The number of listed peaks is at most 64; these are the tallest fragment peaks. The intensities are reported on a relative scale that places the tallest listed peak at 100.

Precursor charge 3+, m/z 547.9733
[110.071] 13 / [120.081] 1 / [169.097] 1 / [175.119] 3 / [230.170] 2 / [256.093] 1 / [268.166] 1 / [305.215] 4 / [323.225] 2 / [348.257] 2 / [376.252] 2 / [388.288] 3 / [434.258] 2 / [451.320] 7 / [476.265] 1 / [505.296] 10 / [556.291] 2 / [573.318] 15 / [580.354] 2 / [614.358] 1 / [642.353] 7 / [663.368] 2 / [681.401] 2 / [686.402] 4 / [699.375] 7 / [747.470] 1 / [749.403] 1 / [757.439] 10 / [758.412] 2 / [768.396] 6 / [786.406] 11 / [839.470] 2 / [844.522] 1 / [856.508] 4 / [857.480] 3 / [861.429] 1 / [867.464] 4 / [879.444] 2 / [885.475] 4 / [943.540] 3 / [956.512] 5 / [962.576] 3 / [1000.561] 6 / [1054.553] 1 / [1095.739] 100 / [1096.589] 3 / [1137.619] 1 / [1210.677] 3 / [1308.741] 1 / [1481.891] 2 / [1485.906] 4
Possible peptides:
* (tmtpro)-AEHGSVALPAVMR	very high, 99%
Calculated monoisotopic mass: 1640.8993 Da; Backbone bonds with an ion: 10 of 12; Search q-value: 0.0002; From protein: Talin 2 (Tln2, D3ZA84); Residues: 447-459; Protein's organism: Rattus norvegicus; Measured neutral mass: 1640.898 Da; Residues the ladder does not order: A10-M12
Ions assigned: [(110.071, "Imm-H"), (169.097, "internal-PA"), (175.119, "y1"), (268.166, "internal-PAV"), (305.215, "whole tag"), (348.257, "a1"), (376.252, "b1"), (476.265, "y4"), (505.296, "b2"), (556.291, "y5-NH3"), (573.318, "y5"), (614.358, "a3"), (642.353, "b3"), (686.402, "y6"), (699.375, "b4"), (757.439, "y7"), (758.412, "a5"), (768.396, "b5-H2O"), (786.406, "b5"), (856.508, "y8"), (857.480, "a6"), (867.464, "b6-H2O"), (885.475, "b6"), (943.540, "y9"), (956.512, "b7"), (1000.561, "y10"), (1137.619, "y11")]

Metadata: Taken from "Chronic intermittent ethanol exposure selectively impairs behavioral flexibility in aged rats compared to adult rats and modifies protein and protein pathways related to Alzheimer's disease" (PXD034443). Species: Rattus norvegicus. The sample: material: hippocampus; time: young adult (8 weeks old at start); tmt mix: ethanol gavage and water gavage rats; fraction: 1. Protease: trypsin. The data come from Q Exactive HF.